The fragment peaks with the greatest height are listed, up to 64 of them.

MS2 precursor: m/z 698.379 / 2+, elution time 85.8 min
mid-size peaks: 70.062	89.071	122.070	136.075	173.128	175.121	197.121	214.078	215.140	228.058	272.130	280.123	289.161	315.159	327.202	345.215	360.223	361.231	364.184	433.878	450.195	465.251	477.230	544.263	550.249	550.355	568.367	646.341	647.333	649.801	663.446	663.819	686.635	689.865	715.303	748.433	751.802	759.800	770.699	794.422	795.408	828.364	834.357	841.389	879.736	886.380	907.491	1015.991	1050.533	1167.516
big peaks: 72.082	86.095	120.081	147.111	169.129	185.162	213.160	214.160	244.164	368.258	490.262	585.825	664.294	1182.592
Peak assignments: -
Assignment: no reliable match
Precursor neutral mass: 1394.743 Da

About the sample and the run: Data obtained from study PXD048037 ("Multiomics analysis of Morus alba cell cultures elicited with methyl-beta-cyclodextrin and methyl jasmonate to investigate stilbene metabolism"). The sample originates from Morus alba. The peptides result from digestion with trypsin. Note that the data were acquired on 6550 iFunnel Q-TOF LC/MS with CID fragmentation.